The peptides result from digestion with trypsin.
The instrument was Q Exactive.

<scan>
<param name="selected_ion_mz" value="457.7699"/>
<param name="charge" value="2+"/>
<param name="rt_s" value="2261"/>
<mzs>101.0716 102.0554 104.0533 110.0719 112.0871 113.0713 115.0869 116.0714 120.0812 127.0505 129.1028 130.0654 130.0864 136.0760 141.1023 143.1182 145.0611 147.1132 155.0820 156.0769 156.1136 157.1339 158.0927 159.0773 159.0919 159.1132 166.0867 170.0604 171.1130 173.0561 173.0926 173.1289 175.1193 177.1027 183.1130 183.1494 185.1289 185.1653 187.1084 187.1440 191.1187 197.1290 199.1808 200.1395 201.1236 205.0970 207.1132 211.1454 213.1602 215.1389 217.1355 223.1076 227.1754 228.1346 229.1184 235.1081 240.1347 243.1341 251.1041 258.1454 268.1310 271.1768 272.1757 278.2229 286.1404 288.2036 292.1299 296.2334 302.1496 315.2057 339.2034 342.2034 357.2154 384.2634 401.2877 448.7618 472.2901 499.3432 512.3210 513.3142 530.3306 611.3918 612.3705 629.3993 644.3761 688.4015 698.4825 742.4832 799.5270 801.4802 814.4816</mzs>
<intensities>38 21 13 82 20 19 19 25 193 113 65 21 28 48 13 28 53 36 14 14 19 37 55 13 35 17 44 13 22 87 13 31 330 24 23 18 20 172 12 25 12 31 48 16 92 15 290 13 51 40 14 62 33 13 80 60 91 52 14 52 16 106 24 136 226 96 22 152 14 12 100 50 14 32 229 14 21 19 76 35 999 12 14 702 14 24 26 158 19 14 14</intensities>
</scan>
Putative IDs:
* GDLVELIR	0.99
PTMs: none; Calculated monoisotopic mass: 913.5233 Da; Mass error: +2.1 ppm; Neutral mass: 913.525 Da
Fragment assignments:
175.12	y1
288.20	y2
401.29	y3
530.33	y4
629.40	y5
315.21	y5(2+)
742.48	y6
173.06	b2
286.14	b3
158.09	y1-NH3
271.18	y2-NH3
384.26	y3-NH3
512.32	y4-H2O
611.39	y5-H2O
612.37	y5-NH3
268.13	b3-H2O
145.06	a2
258.15	a3
448.76	parent-H2O(2+)
185.17	int(LV-CO)
199.18	int(LI-CO)
201.12	int(DL-CO)
213.16	int(LV)
215.14	int(EL-CO)
227.18	int(LI)
229.12	int(DL)
243.13	int(EL)
342.20	int(LVE)
102.06	immonium E
112.09	immonium R-NH3